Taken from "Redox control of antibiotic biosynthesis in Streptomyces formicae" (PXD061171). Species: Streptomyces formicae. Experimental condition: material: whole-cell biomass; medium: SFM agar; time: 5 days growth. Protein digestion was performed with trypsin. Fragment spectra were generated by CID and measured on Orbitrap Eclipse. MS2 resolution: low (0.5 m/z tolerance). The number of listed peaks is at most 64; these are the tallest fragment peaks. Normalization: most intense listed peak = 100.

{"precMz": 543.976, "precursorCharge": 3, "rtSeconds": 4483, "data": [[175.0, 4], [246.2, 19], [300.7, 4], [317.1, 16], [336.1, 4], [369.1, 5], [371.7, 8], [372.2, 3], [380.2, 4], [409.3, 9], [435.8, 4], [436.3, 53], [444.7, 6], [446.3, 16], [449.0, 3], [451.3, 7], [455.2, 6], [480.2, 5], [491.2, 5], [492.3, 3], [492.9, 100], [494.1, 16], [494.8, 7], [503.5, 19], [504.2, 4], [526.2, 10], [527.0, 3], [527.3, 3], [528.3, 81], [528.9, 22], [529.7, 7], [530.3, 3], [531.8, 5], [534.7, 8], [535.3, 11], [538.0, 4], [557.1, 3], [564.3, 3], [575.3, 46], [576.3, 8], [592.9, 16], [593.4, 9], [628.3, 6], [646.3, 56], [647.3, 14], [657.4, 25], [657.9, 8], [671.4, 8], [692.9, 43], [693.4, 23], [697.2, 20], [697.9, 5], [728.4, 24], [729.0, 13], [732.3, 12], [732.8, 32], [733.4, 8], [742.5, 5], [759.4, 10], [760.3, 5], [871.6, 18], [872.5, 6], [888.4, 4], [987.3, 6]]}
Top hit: [TMTpro]-VVPAAELAEEAAR (prob. 99%)
Mods: a TMTpro tag on the N-terminus; Monoisotopic mass: 1628.9058 Da; Matched intensity: 67%; Bonds covered: 10 of 12; Protein: Enoyl-CoA hydratase (KY5_5250c, A0A291QFD4); Order taken from the database: V1-V2, P3-A4
Fragment assignments:
- 246.2: y2+
- 317.1: y3+
- 446.3: y4+
- 575.3: y5+
- 646.3: y6+
- 759.4: y7+
- 380.2: y7++
- 888.4: y8+
- 444.7: y8++
- 480.2: y9++
- 564.3: y11++
- 503.5: b2+
- 671.4: b4+
- 742.5: b5+
- 871.6: b6+
- 436.3: b6++
- 492.9: b7++
- 528.3: b8++
- 592.9: b9++
- 657.4: b10++
- 692.9: b11++
- 728.4: b12++
- 628.3: y6-H2O+
- 576.3: y5+ isotope
- 647.3: y6+ isotope
- 760.3: y7+ isotope
- 872.5: b6+ isotope